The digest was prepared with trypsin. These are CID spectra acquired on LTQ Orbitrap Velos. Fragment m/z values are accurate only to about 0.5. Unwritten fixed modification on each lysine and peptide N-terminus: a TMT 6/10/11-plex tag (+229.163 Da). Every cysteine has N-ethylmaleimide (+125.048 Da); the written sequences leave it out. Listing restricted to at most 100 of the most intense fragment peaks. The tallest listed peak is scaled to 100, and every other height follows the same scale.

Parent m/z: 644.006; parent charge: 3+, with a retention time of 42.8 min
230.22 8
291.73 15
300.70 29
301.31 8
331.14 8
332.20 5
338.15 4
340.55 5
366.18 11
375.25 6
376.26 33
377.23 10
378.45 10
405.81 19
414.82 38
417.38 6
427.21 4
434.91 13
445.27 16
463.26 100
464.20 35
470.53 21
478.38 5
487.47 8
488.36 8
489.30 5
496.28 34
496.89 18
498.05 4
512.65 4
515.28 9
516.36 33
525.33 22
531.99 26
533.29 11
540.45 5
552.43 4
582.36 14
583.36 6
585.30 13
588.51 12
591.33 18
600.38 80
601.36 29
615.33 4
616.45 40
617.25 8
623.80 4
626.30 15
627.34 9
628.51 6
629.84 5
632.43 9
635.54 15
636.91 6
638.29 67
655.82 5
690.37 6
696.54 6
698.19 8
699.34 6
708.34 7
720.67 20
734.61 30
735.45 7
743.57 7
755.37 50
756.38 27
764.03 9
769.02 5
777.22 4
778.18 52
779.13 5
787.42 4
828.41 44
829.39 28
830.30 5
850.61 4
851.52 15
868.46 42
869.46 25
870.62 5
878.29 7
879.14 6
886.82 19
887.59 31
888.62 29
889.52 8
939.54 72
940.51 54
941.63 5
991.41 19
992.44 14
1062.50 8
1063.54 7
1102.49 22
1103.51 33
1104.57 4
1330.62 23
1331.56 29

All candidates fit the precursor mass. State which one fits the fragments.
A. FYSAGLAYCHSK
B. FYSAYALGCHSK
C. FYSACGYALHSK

(A)

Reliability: 99%
Fragment ions:
| m/z | ion |
|---|---|
| 300.70 | y3^2 |
| 376.26 | y1 |
| 414.82 | y4^2 |
| 434.91 | b6^2 |
| 445.27 | y2-H2O |
| 463.26 | y2 |
| 464.20 | y2 M+1 |
| 470.53 | b7^2 |
| 496.28 | y5^2 |
| 531.99 | y6^2 |
| 582.36 | y3-H2O |
| 588.51 | y7^2 |
| 600.38 | y3 |
| 601.36 | y3 M+1 |
| 638.29 | prec-H2O^3 |
| 734.61 | b10^2 |
| 755.37 | b5 |
| 756.38 | b5 M+1 |
| 778.18 | b11^2 |
| 828.41 | y4 |
| 829.39 | y4 M+1 |
| 868.46 | b6 |
| 869.46 | b6 M+1 |
| 939.54 | b7 |
| 940.51 | b7 M+1 |
| 991.41 | y5 |
| 992.44 | y5 M+1 |
| 1062.50 | y6 |
| 1102.49 | b8 |
| 1330.62 | b9 |